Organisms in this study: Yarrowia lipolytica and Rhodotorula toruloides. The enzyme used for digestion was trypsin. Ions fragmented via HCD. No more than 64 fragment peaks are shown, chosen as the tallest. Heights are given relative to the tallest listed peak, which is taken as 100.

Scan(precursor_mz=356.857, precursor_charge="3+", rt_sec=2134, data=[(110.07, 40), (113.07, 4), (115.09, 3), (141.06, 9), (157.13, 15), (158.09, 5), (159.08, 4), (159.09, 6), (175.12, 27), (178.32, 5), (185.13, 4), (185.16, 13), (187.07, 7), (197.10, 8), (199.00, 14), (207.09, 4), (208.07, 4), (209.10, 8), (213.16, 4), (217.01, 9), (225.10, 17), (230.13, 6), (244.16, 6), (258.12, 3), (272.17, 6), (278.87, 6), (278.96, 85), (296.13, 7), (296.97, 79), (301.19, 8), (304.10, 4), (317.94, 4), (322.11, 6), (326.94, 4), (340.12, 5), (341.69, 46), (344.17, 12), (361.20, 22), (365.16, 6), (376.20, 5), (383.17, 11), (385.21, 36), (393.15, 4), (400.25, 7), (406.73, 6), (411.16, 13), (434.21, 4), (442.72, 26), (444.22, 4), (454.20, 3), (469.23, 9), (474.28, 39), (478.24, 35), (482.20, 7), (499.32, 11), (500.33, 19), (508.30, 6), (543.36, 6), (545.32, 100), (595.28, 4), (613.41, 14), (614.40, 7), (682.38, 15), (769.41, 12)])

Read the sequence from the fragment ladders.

At charge 3+, a precursor m/z of 356.857 gives a neutral mass of 1067.549 Da.

Start at 19.018 (water plus a proton) and follow the y series from the C-terminus:
y1 175.12: +156.10 = R
y2 361.20: +186.08 = W
y3 474.28: +113.08 = L/I
y4 545.32: +71.04 = A
y5 682.38: +137.06 = H
y6 769.41: +87.03 = S
The whole peptide (MH+) lies 299.15 above the last y ion, matching possibly L/I + W (order not shown)

b ladder, starting at 1.007 for a proton, read from the N-terminus:
b2 185.13: +184.12 = possibly A + L/I (order not shown)
b? 595.28: +410.15 = residues not identified by this step
From the last b ion up to MH+ less water: 455.27 = residues not identified by this step

From b 185.13, y 769.41 and the neutral mass: 115.02 = D

Putting the steps together: {184.12}DSHALWR. This is not a full sequence. Each L may be isoleucine.

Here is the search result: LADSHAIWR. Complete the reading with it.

- LA: calculated 184.121, observed 184.12
Calculated mass 1067.551 Da; observed 1067.549 Da.

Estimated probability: 0.99
Labelled peaks:
545.32: y4+
341.69: y5++
110.07: imm H
474.28: y3+
385.21: y6++
478.24: y8++
175.12: y1+
442.72: y7++
361.20: y2+
225.10: internal SH
682.38: y5+
157.13: a2+
411.16: internal ADSH
344.17: y2-NH3+
769.41: y6+
469.23: y8-H2O++
209.10: internal HA
197.10: internal SH-CO
296.13: internal SHA
187.07: internal AD
159.09: imm W
322.11: internal DSH-H2O
376.20: y6-H2O++
158.09: y1-NH3+
340.12: internal DSH
159.08: internal AD-CO
185.13: b2+
207.09: internal SH-H2O
595.28: b6+